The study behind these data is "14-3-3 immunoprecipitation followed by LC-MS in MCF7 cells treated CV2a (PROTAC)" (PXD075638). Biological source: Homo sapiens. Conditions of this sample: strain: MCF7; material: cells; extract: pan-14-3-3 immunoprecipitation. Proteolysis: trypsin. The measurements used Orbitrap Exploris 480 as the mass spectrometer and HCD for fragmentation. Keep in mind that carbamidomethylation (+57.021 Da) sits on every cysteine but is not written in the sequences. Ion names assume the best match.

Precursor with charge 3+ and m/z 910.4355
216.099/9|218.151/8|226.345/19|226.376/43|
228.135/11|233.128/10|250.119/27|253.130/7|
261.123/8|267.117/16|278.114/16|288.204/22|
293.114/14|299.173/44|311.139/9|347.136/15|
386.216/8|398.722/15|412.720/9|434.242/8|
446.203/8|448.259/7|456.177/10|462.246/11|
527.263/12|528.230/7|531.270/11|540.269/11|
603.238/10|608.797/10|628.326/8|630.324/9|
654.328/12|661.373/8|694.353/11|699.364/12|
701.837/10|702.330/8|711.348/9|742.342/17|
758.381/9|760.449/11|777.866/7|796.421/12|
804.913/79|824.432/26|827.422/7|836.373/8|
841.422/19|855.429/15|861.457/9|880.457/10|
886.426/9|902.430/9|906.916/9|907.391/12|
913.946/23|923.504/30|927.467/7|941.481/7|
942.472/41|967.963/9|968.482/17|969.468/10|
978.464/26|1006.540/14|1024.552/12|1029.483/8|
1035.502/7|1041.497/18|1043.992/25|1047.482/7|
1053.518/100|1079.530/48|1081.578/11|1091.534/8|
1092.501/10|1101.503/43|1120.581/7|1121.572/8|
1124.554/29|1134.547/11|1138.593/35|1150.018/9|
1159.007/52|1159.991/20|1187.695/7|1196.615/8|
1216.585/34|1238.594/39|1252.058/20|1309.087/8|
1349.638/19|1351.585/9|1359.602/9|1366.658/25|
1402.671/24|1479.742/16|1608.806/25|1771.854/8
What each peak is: 218.15 y2, 628.33 y5, 699.36 y6, 827.42 y7, 1053.52 y9, 527.26 y9++, 1124.55 y10, 1238.59 y11, 1366.66 y12, 1479.74 y13, 1771.85 y15, 886.43 y15++, 967.96 y16++, 1041.50 y17++, 1134.55 y19++, 299.17 b3, 1035.50 y9-H2O, 1349.64 y12-NH3, 630.32 b6-H2O, 456.18 internal-YYE
Peptide candidates:
- ALNYSVFYYEIQNAPEQACHLAK | 0.99
Modifications: only the fixed ones
Formula: C124H181N31O37S
Explained intensity: 24%
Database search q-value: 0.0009
Protein match: 14-3-3 protein gamma (YWHAG, P61981)
Position in protein: 176-198
Species: Homo sapiens
Observed mass: 2728.285 Da